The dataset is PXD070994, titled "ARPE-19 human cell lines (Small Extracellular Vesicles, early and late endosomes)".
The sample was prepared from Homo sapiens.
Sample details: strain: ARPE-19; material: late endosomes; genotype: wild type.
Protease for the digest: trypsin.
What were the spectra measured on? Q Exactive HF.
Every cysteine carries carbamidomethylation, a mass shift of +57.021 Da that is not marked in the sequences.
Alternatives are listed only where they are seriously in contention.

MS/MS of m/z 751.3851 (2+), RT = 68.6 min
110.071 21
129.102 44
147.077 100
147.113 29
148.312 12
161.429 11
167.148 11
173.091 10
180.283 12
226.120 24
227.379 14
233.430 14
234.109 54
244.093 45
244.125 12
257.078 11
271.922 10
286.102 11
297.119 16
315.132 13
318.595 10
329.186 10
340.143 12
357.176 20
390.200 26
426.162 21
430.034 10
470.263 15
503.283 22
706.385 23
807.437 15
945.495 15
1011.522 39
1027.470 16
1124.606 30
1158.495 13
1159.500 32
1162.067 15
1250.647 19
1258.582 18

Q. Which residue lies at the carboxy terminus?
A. The residue is glutamine (Q).

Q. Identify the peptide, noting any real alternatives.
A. GGELLVHTGFLGSSQ, probability 0.99

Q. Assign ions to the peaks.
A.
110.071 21 immonium H
129.102 44 n/a
147.077 100 y_1
147.113 29 n/a
148.312 12 n/a
161.429 11 n/a
167.148 11 n/a
173.091 10 n/a
180.283 12 n/a
226.120 24 n/a
227.379 14 n/a
233.430 14 n/a
234.109 54 y_2
244.093 45 b_3
244.125 12 n/a
257.078 11 n/a
271.922 10 n/a
286.102 11 n/a
297.119 16 n/a
315.132 13 n/a
318.595 10 n/a
329.186 10 n/a
340.143 12 n/a
357.176 20 b_4
390.200 26 n/a
426.162 21 n/a
430.034 10 n/a
470.263 15 b_5
503.283 22 n/a
706.385 23 b_7
807.437 15 b_8
945.495 15 n/a
1011.522 39 b_10
1027.470 16 n/a
1124.606 30 b_11
1158.495 13 n/a
1159.500 32 n/a
1162.067 15 n/a
1250.647 19 b_13-H2O
1258.582 18 n/a

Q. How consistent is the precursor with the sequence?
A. Referenced to the computed m/z of 751.3859, the error is -1.1 ppm.

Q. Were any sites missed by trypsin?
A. No missed sites.

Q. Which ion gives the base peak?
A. m/z 147.077 corresponds to y_1, i.e. the last residue (Q), charge 1+.